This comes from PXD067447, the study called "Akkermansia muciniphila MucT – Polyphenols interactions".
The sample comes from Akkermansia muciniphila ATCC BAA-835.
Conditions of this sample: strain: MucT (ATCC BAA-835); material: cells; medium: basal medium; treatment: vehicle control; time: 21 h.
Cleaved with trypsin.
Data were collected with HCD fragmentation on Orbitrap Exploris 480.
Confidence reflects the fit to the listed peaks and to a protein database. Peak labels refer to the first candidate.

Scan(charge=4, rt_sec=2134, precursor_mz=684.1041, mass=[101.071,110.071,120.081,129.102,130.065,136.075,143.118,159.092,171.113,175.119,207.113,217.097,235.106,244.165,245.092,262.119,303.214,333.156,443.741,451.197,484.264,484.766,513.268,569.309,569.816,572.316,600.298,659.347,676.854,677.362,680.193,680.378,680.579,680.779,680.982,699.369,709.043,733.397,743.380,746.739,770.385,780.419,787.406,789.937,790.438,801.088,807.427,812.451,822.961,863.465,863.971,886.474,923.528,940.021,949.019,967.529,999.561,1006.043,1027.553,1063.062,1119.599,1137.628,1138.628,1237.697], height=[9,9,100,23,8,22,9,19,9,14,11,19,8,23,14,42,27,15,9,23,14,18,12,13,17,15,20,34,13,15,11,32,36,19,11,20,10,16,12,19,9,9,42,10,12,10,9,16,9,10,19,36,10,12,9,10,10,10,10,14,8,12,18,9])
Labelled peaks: 175.119 -> y1 +R; 303.214 -> y2 +K; 572.316 -> y5 +GPD; 659.347 -> y6 +S; 787.406 -> y7 +Q; 886.474 -> y8 +V; 443.741 -> y8^2+; 999.561 -> y9 +L; 743.380 -> y13^2+; 807.427 -> y14^2+ +K; 863.971 -> y15^2+ +L; 949.019 -> y17^2+ +GI; 1006.043 -> y18^2+ +N; 1063.062 -> y19^2+ +N; 709.043 -> y19^3+; 1119.599 -> y20^2+ +L; 746.739 -> y20^3+; 801.088 -> y21^3+ +Y; 262.119 -> b2 +FN; 333.156 -> b3 +A; 770.385 -> y7-NH3; 940.021 -> y17-H2O^2+; 245.092 -> b2-NH3; 143.118 -> int(GI-CO); 171.113 -> int(GI); 207.113 -> int(AY-CO); 235.106 -> int(AY); 101.071 -> imm(Q); 120.081 -> imm(F); 136.075 -> imm(Y); 159.092 -> imm(W)
Suggested sequence: FNAYLNNGILKGENWLVQSGPDKR, probability 90%
Elemental formula: C123H189N35O36
Mass error: -5.9 ppm
Explained intensity: 54%
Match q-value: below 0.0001
Protein's organism: Akkermansia muciniphila
Observed mass: 2732.387 Da
Order not fixed by the main ion series: F1-N2, G8-I9, G12-W15, G20-D22